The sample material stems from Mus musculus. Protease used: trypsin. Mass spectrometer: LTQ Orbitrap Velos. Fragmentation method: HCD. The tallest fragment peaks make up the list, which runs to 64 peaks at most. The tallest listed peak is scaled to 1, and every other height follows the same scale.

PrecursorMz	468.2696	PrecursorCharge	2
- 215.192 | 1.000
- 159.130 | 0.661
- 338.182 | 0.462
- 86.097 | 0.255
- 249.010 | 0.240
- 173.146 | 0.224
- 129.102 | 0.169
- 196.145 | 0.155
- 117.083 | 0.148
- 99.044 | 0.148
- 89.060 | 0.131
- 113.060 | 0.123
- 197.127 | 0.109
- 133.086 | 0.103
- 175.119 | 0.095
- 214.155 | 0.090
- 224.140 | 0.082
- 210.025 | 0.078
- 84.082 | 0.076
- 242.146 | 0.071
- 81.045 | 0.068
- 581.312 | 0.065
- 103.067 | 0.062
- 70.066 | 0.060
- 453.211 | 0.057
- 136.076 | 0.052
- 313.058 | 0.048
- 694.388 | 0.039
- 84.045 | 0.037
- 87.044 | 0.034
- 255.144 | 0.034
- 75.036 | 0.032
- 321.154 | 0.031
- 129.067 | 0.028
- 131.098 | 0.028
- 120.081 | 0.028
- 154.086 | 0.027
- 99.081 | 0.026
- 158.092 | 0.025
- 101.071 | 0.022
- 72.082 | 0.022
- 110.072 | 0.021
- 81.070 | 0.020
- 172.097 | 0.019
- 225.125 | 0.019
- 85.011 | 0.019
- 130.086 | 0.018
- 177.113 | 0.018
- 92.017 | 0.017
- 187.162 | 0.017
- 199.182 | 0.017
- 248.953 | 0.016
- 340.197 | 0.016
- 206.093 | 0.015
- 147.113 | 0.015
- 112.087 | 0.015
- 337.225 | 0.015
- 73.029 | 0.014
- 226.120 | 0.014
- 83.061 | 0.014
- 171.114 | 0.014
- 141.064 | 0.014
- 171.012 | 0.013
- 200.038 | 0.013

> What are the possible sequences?
QLIKDYR
How sure: 98%

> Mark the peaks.
175.119 (y1); 338.182 (y2); 453.211 (y3); 581.312 (y4); 694.388 (y5); 242.146 (b2); 158.092 (y1-NH3); 321.154 (y2-NH3); 224.140 (b2-H2O); 225.125 (b2-NH3); 337.225 (b3-H2O); 101.071 (a1); 214.155 (a2); 84.045 (Imm-Q-NH3); 84.082 (Imm-K-NH3); 86.097 (Imm-L/I); 112.087 (Imm-R-NH3); 136.076 (Imm-Y)

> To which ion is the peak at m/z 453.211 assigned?
The peak at m/z 453.211 comes from y3, that is, the last 3 residues (DYR), charge 1+.